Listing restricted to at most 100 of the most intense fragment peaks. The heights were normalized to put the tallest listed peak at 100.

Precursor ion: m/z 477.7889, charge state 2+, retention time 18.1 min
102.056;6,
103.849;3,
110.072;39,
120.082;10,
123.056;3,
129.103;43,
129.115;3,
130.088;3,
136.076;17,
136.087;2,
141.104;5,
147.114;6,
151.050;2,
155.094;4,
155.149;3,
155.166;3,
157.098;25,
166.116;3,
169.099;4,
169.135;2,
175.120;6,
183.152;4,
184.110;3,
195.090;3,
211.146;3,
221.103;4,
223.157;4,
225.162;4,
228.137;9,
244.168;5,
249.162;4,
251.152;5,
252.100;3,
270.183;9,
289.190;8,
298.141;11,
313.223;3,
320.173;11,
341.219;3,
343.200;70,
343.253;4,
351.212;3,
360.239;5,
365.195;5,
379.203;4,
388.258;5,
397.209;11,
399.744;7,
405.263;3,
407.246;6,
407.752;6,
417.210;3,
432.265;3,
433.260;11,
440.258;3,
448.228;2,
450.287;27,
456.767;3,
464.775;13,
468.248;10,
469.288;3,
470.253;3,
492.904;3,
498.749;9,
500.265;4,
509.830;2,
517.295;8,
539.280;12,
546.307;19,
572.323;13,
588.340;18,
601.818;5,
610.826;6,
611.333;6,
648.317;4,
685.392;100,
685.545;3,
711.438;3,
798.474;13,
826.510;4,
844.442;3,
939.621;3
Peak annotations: 102.06 [E immonium] | 129.10 [a2] | 130.09 [y1-NH3] | 141.10 [int PA-CO] | 147.11 [y1] | 157.10 [b2] | 169.10 [int PA] | 183.15 [int LP-CO] | 211.15 [int LP] | 270.18 [b3] | 289.19 [y3] | 298.14 [int PAE] | 343.20 [y7++] | 388.26 [y4] | 397.21 [int PAEV] | 399.74 [y8++] | 468.25 [int PAEVA] | 517.30 [y5] | 588.34 [y6] | 685.39 [y7] | 798.47 [y8]
Assignment: GVLPAEVAAK
Confidence in the match: 99%
Other contenders: -
Theoretical neutral mass: 953.5546 Da
Precursor error: +9.1 ppm
Explained intensity: 50%
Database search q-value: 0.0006
Observed mass: 953.563 Da

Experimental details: Proteolytic enzyme: trypsin. Tandem mass spectra were obtained on Orbitrap Exploris 480 by means of HCD fragmentation.